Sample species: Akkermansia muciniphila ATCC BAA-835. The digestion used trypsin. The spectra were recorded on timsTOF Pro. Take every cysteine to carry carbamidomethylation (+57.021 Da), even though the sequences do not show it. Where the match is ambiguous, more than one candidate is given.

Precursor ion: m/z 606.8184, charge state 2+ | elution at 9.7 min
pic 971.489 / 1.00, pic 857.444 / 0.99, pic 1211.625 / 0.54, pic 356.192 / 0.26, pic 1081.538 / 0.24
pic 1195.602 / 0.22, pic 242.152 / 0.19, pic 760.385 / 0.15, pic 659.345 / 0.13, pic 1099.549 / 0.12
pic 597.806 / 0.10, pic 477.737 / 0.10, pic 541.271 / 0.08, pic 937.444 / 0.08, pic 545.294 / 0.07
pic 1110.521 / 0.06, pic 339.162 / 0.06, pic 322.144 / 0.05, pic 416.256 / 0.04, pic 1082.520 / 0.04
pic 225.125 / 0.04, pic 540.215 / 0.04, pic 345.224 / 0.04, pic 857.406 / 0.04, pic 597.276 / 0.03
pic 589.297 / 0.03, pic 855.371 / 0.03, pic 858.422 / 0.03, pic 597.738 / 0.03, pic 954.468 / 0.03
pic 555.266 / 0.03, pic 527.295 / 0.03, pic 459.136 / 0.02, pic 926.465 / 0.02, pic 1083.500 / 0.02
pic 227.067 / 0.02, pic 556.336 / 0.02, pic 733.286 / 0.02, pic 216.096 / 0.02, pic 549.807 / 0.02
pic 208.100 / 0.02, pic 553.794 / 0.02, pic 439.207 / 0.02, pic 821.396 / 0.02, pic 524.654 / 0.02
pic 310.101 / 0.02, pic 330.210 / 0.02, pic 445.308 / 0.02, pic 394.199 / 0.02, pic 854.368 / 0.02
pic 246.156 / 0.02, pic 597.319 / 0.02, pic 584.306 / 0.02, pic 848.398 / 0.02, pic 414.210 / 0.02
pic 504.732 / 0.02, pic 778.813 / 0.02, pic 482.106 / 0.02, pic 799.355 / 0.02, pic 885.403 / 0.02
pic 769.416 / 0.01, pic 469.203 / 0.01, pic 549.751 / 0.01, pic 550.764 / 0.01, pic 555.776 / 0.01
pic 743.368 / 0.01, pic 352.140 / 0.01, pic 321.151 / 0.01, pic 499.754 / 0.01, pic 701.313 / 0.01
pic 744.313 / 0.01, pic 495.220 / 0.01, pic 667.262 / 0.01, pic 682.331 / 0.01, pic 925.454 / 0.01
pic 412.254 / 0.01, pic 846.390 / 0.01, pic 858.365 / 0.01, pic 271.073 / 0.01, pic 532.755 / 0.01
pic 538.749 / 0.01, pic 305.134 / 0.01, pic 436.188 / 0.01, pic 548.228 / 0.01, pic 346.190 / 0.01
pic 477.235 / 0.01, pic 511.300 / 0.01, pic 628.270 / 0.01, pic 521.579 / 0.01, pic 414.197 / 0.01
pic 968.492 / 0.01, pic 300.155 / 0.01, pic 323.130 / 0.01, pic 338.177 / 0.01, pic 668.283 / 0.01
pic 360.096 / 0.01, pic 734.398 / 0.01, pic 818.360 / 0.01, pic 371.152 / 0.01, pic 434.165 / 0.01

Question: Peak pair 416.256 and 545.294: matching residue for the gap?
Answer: The step is 129.038; glutamate (E) has residue mass 129.043 and matches it.

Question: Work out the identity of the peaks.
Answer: 216.096 [internal-TN] | 225.125 [b2-NH3] | 242.152 [b2] | 246.156 [y2] | 300.155 [internal-EAV] | 338.177 [b3-H2O] | 339.162 [b3-NH3] | 345.224 [y3] | 356.192 [b3] | 414.197 [internal-NEAV] | 416.256 [y4] | 477.235 [y9-H2O^2] | 477.737 [y9-NH3^2] | 527.295 [y5-H2O] | 541.271 [y10-H2O^2] | 545.294 [y5] | 597.806 [parent-H2O^2] | 659.345 [y6] | 743.368 [y7-NH3] | 760.385 [y7] | 857.444 [y8] | 954.468 [y9-NH3] | 971.489 [y9] | 1081.538 [y10-H2O] | 1082.520 [y10-NH3] | 1099.549 [y10]

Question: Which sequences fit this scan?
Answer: {"LQNPTNEAVAR": "99%"}

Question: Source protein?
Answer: O-acetylhomoserine/O-acetylserine sulfhydrylase (Amuc_0790, B2UQ89), residues 62 to 72.

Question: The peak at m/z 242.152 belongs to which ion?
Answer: Ion: b2. m/z: 242.152. Corresponds to the first 2 residues (LQ), charge 1+.

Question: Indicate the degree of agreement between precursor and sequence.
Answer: The expected m/z is 606.8202, making the error -3.0 ppm.

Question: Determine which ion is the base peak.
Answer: The ion y9 gives the peak at m/z 971.489; it corresponds to the last 9 residues (NPTNEAVAR), charge 1+.